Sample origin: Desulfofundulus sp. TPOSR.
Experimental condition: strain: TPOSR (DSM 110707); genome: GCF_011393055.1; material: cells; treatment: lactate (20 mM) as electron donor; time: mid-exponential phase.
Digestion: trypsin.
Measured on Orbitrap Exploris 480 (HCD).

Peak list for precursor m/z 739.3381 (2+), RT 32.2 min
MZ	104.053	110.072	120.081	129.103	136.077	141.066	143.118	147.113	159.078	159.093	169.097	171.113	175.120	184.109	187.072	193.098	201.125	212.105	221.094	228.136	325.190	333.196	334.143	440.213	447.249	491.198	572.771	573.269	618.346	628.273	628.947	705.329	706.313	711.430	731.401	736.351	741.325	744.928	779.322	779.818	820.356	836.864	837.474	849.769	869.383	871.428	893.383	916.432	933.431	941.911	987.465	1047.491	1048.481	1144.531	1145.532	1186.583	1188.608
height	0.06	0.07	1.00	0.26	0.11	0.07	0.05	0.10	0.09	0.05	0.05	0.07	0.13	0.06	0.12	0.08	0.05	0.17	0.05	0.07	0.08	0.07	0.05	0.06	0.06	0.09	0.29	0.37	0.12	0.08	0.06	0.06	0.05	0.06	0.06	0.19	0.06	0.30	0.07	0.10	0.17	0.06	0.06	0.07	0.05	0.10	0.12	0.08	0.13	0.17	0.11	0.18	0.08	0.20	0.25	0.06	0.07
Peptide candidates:
#1 ADFPNLDEENWK [0.99]
Modified residues: none
Elemental formula: C66H92N16O23
Calculated mass: 1476.6521 Da
Precursor error: +6.4 ppm
Matched intensity: 50%
Protein: Adenylylsulfate reductase subunit A (SAMN02745219_03058, A0A1M6L506)
Protein positions: 590-601
Precursor neutral mass: 1476.662 Da
Stretches of unproven order: A1-D2, E8-N10
Peaks accounted for: imm F at 120.081; y_1-H2O at 129.103; y_1 at 147.113; a_2 at 159.078; imm W at 159.093; b_2 at 187.072; int PNL at 325.190; y_2 at 333.196; b_3 at 334.143; y_9++ at 572.771; y_9++ M+1 at 573.269; y_5 at 705.329; y_6 at 820.356; y_7 at 933.431; y_8 at 1047.491; y_9 at 1144.531; y_9 M+1 at 1145.532